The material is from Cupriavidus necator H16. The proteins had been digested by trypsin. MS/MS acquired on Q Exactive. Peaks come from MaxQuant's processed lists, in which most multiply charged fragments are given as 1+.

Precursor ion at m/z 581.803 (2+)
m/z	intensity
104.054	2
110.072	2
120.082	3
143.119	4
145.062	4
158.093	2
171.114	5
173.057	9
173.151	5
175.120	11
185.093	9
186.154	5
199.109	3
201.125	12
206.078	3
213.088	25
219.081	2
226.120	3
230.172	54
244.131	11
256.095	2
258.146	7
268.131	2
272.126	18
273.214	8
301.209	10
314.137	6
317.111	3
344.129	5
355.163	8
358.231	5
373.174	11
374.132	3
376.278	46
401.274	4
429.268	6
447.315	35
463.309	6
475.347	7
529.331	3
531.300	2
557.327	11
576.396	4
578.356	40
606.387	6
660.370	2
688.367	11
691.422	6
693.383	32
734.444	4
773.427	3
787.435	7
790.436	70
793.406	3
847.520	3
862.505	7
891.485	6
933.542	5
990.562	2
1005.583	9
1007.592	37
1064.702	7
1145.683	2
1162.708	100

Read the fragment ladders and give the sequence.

For precursor m/z 581.803 and charge 2+: neutral mass 1161.591 Da.

y-ion ladder, read starting at the C-terminus, from H2O plus a proton (19.018):
y1 376.278: +357.260 = K(+229.16)
y2 447.315: +71.037 = A
y3 578.356: +131.041 = M
y4 693.383: +115.027 = D
y5 790.436: +97.053 = P
y6 891.485: +101.049 = T
y7 990.562: +99.077 = V
Step from the last y ion to MH+: 172.04 = possibly D + G (order not shown)

From the N-terminus, the b series, with one proton (1.007) as its origin:
b2 173.057: +172.050 = possibly D + G (order not shown)
b3 272.126: +99.069 = V
b4 373.174: +101.048 = T

Partial sequence: (172.050 Da)VTPDMAK(+229.16).

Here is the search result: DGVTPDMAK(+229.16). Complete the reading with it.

- DG: calculated 172.048, observed 172.050
Peptide mass: 1161.590 Da (calculated).

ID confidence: high, 99%
Interpreted peaks:
| m/z | ion |
|---|---|
| 104.054 | immonium M |
| 145.062 | a2 |
| 173.057 | b2 |
| 230.172 | tag ion |
| 244.131 | a3 |
| 258.146 | int(GVT) |
| 272.126 | b3 |
| 314.137 | int(TPD) |
| 344.129 | int(PDM) |
| 355.163 | b4-H2O |
| 373.174 | b4 |
| 376.278 | y1 |
| 447.315 | y2 |
| 578.356 | y3 |
| 693.383 | y4 |
| 790.436 | y5 |
| 891.485 | y6 |
| 990.562 | y7 |